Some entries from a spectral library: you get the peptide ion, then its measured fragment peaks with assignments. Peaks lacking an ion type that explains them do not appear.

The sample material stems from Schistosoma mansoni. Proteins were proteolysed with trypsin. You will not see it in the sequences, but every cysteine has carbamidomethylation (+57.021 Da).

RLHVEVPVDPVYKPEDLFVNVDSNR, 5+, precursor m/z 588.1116
	Mz 227.103 Int 2 = int(PE)
	Mz 229.118 Int 2 = int(VE)
	Mz 272.135 Int 3 = y2-NH3
	Mz 292.166 Int 3 = int(YK)
	Mz 312.156 Int 33 = int(PVD)
	Mz 342.129 Int 10 = int(PED)
	Mz 360.192 Int 2 = int(PVY)
	Mz 376.194 Int 48 = y3
	Mz 407.252 Int 8 = b3
	Mz 455.215 Int 8 = int(PEDL)
	Mz 470.225 Int 4 = int(KPED)
	Mz 478.326 Int 2 = a4
	Mz 491.221 Int 65 = y4
	Mz 506.319 Int 5 = b4
	Mz 523.294 Int 3 = b9++
	Mz 590.291 Int 31 = y5
	Mz 635.361 Int 39 = b5
	Mz 687.305 Int 20 = y6-NH3
	Mz 704.332 Int 74 = y6
	Mz 706.434 Int 17 = a6
	Mz 734.431 Int 87 = b6
	Mz 786.373 Int 15 = y7-NH3
	Mz 803.401 Int 17 = y7
	Mz 930.554 Int 17 = b8
	Mz 1045.578 Int 100 = b9
	Mz 1241.697 Int 17 = b11
	Mz 1404.763 Int 7 = b12
Reliability: almost certain

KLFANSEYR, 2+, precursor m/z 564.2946
	Mz 84.045 Int 21 = imm(E-H2O)
	Mz 84.081 Int 100 = imm(K-NH3)
	Mz 86.097 Int 85 = imm(L/I)
	Mz 87.056 Int 5 = imm(N)
	Mz 101.108 Int 6 = a1
	Mz 102.055 Int 21 = imm(E)
	Mz 120.081 Int 50 = imm(F)
	Mz 136.076 Int 23 = imm(Y)
	Mz 175.119 Int 40 = y1
	Mz 338.182 Int 10 = y2
	Mz 668.298 Int 6 = y5
	Mz 739.334 Int 13 = y6
	Mz 886.402 Int 35 = y7
	Mz 999.485 Int 10 = y8
Reliability: almost certain